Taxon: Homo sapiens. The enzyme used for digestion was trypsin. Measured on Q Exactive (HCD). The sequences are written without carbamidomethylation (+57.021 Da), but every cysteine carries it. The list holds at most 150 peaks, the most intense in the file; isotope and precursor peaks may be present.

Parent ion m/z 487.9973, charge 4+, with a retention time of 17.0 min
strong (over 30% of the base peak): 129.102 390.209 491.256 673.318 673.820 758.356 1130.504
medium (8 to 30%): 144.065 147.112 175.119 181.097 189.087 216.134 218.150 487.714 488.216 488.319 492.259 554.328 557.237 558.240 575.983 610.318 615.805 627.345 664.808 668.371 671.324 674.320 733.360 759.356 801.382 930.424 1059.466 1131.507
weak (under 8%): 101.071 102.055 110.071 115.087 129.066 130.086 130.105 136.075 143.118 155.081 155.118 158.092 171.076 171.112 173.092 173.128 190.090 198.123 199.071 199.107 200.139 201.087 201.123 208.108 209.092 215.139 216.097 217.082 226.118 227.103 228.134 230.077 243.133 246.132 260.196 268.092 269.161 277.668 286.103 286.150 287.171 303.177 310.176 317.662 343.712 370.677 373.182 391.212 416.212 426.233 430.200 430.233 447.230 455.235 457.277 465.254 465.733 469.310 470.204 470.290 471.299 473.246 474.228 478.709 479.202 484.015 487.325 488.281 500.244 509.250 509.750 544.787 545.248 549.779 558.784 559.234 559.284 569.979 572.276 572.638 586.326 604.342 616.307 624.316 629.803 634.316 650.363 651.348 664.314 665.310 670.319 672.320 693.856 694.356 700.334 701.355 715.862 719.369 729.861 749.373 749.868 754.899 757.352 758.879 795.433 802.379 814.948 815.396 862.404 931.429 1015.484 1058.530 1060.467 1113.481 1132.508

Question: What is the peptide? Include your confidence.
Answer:
* SKAEETQRSVNDLTSQR (very high, 99%)

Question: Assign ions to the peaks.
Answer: 101.071 (immonium Q) | 102.055 (immonium E) | 158.092 (y1-NH3) | 175.119 (y1) | 198.123 (b2-H2O) | 199.107 (b2-NH3) | 216.134 (b2) | 246.132 (y4(2+)) | 269.161 (b3-H2O) | 286.150 (y2-NH3) | 287.171 (b3) | 303.177 (y2) | 373.182 (y3-NH3) | 390.209 (y3) | 391.212 (y3 isotope) | 416.212 (b4) | 465.733 (b8(2+)) | 473.246 (y4-H2O) | 474.228 (y4-NH3) | 491.256 (y4) | 492.259 (y4 isotope) | 500.244 (b9-H2O(2+)) | 509.250 (b9(2+)) | 509.750 (b9(2+) isotope) | 549.779 (b10-H2O(2+)) | 558.784 (b10(2+)) | 559.284 (b10(2+) isotope) | 586.326 (y5-H2O) | 604.342 (y5) | 615.805 (b11(2+)) | 616.307 (b11(2+) isotope) | 664.314 (b12-H2O(2+)) | 664.808 (b12-NH3(2+)) | 665.310 (b12-NH3(2+) isotope) | 673.318 (b12(2+)) | 673.820 (b12(2+) isotope) | 674.320 (b12(2+) 2nd isotope) | 693.856 (y12-H2O(2+)) | 694.356 (y12-H2O(2+) isotope) | 701.355 (y6-H2O) | 719.369 (y6) | 729.861 (b13(2+)) | 815.396 (y7-H2O)

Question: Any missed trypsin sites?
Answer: Yes: after K2 and R8 (2 in all).

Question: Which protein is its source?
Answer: Myosin-7 (MYH7, P12883), residues 1261 to 1277.

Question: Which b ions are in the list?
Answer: b2, b3, b4, b8, b9, b10, b11, b12 and b13.

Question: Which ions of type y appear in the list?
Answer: y1, y2, y3, y4, y5 and y6.